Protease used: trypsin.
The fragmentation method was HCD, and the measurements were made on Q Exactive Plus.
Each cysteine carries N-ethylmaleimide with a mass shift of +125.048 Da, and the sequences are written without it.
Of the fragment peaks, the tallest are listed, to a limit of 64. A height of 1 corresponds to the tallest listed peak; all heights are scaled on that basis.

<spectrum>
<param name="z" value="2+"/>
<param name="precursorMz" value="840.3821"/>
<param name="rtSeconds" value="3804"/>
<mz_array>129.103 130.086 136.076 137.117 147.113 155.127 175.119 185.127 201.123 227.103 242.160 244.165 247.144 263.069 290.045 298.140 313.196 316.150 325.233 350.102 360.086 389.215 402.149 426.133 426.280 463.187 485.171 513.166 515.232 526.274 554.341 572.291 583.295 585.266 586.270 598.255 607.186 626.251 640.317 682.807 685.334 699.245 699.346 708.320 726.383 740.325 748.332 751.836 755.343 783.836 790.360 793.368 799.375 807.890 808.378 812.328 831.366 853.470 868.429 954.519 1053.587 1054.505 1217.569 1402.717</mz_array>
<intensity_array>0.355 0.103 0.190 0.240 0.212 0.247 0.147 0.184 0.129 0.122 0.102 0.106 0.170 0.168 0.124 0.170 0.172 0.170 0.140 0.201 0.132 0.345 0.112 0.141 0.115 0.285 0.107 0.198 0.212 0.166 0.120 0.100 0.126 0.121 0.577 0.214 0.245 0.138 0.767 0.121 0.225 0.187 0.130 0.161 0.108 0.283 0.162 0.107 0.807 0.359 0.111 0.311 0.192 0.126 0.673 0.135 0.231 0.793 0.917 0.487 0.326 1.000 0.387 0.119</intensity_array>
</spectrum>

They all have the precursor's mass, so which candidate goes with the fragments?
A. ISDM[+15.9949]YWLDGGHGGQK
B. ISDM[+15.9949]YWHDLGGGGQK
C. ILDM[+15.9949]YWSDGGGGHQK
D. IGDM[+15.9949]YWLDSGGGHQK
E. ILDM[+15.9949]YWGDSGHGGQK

A fits best. Compare the matched b and y ions: 17 for A, 13 for B, 6 for C, 4 for D and 5 for E.

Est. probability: 99%
Fragment ions:
mz,ion
129.103,y1-H2O
130.086,y1-NH3
136.076,immonium Y
147.113,y1
201.123,b2
263.069,internal-DM[+15.9949]
298.140,b3-H2O
316.150,b3
350.102,internal-SDM[+15.9949]
389.215,y4
426.133,internal-DM[+15.9949]Y
463.187,b4
513.166,internal-SDM[+15.9949]Y
526.274,y5
583.295,y6
598.255,a5
626.251,b5
640.317,y7
682.807,y12^2
708.320,y13-CH4SO^2
740.325,y13^2
748.332,b6-CH4SO
751.836,y14-CH4SO^2
755.343,y8
783.836,y14^2
808.378,p-CH4SO^2
812.328,b6
831.366,p-H2O^2
868.429,y9
1054.505,y10
1217.569,y11